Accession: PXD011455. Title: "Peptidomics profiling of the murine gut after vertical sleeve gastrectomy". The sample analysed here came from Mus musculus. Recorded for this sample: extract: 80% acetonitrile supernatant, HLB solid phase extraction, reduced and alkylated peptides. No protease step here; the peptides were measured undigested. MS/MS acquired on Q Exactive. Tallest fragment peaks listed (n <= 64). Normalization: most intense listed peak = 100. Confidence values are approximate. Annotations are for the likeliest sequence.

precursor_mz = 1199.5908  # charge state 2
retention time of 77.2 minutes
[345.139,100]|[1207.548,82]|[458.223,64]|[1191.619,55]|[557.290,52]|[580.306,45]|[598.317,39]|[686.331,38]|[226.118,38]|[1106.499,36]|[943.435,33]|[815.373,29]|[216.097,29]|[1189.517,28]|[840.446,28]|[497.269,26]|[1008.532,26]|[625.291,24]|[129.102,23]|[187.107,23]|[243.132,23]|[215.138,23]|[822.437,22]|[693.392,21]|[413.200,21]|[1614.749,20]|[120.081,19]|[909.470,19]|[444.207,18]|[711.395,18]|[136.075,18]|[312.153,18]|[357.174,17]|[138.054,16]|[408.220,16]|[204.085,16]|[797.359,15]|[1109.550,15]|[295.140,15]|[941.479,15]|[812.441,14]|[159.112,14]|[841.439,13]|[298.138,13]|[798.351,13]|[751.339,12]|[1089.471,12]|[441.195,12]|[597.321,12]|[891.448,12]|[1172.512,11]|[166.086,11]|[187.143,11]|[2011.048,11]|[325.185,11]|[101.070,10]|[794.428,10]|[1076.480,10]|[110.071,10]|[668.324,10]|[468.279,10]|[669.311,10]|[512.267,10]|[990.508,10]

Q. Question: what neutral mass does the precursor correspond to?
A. The m/z less the proton mass (1.00728), all multiplied by 2, is 2397.167 Da.

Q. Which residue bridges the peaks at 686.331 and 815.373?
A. Spacing 129.042 -> glutamate (E), residue mass 129.043.

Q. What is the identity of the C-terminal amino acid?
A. It is phenylalanine (F).

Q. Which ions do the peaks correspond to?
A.
* 166.086 = y1
* 1191.619 = y11
* 216.097 = b2
* 345.139 = b3
* 458.223 = b4
* 557.290 = b5
* 686.331 = b6
* 815.373 = b7
* 943.435 = b8
* 1106.499 = b9
* 1207.548 = b10
* 441.195 = b4-NH3
* 668.324 = b6-H2O
* 669.311 = b6-NH3
* 797.359 = b7-H2O
* 798.351 = b7-NH3
* 1089.471 = b9-NH3
* 1189.517 = b10-H2O
* 1614.749 = b14-H2O
* 159.112 = internal SV-CO
* 187.107 = internal SV
* 187.143 = internal TL-CO
* 215.138 = internal TL
* 226.118 = internal PQ
* 243.132 = internal EI
* 357.174 = internal NEI
* 497.269 = internal PQSLA
* 598.317 = internal PQSLAT
* 101.070 = imm. Q
* 120.081 = imm. F
* 136.075 = imm. Y

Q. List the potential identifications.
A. TNEIVEEQYTPQSLATLESVF, near certain

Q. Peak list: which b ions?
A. b2, b3, b4, b5, b6, b7, b8, b9 and b10.

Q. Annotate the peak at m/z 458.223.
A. The signal at m/z 458.223 corresponds to b4, namely the first 4 residues (TNEI), charge 1+.

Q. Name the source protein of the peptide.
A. Secretogranin-2 (Scg2, Q03517), residues 184 to 204.